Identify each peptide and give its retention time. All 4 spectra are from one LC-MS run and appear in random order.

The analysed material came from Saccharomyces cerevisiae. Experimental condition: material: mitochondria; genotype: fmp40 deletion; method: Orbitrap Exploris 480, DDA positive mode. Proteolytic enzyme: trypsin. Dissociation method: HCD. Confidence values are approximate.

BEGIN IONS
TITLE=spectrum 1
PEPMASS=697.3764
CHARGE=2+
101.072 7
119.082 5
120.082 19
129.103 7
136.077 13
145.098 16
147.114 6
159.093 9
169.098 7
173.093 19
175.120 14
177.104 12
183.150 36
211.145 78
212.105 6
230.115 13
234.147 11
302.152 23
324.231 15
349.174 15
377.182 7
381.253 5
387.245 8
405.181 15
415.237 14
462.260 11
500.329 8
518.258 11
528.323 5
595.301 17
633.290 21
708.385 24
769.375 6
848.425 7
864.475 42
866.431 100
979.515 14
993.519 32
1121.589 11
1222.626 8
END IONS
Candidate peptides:
1. GFPLIPSGYIN(deam)SK (confidence 0.99)
Ion assignments: {"Imm-F": 120.082, "y1-H2O": 129.103, "Imm-Y": 136.077, "y1": 147.114, "a2": 177.104, "y2": 234.147, "b3": 302.152, "PLI internal": 324.231, "y3": 349.174, "a4": 387.245, "PSGY internal": 405.181, "b4": 415.237, "y4": 462.260, "a5": 500.329, "b5": 528.323, "PSGYIN(deam) internal": 633.290, "y7": 769.375, "y8-H2O": 848.425, "y8": 866.431, "y9": 979.515}
Recorded at 65.6 min

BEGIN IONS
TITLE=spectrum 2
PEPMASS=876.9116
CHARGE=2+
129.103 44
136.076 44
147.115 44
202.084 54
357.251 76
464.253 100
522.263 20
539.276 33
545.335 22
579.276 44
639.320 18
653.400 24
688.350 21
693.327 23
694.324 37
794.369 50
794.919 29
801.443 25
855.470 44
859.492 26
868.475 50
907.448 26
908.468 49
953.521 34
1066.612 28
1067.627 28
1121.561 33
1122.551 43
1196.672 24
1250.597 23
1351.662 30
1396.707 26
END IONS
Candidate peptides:
1. SNSNTQDVLTNN(deam)GPYK (confidence 0.98)
Ion assignments: {"y1-H2O": 129.103, "Imm-Y": 136.076, "y1": 147.115, "b2": 202.084, "y4": 464.253, "y5": 579.276, "y6": 693.327, "y7": 794.369, "y8": 907.448, "y10": 1121.561}
Recorded at 25.7 min

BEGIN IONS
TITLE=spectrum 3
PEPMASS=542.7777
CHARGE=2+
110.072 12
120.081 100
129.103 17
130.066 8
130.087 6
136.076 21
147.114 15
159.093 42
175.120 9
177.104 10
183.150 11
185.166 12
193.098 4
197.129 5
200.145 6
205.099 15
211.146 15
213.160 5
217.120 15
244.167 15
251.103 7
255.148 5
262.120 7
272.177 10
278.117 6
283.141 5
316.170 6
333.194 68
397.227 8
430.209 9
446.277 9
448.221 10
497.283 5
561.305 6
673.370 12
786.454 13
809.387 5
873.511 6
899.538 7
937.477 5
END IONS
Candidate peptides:
1. FGGYVIN(deam)WK (confidence 0.99)
Ion assignments: {"Imm-F": 120.081, "y1-H2O": 129.103, "y1-NH3": 130.087, "Imm-Y": 136.076, "y1": 147.114, "Imm-W": 159.093, "a2": 177.104, "VI-CO internal": 185.166, "b2": 205.099, "VI internal": 213.160, "b3": 262.120, "GGY internal": 278.117, "y2-NH3": 316.170, "y2": 333.194, "y3-H2O": 430.209, "y3": 448.221, "y4": 561.305, "y8": 937.477}
Recorded at 55.5 min

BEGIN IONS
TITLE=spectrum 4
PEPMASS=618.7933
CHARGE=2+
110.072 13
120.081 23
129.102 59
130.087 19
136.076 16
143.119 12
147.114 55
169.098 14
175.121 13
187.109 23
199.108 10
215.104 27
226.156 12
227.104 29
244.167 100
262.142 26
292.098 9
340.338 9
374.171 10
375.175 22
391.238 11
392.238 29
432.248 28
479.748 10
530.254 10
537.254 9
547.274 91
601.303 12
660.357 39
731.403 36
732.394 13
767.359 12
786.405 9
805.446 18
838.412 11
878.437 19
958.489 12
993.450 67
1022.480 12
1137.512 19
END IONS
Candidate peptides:
1. VDGSM(ox)ALN(deam)GIDK (confidence 0.99)
Ion assignments: {"y1-H2O": 129.102, "y1-NH3": 130.087, "y1": 147.114, "a2": 187.109, "b2": 215.104, "y2": 262.142, "GSM(ox) internal": 292.098, "y4": 432.248, "y5-NH3": 530.254, "y5": 547.274, "y6": 660.357, "y7": 731.403, "y8": 878.437, "y10-CH4SO": 958.489, "y10": 1022.480, "y11": 1137.512}
Recorded at 19.5 min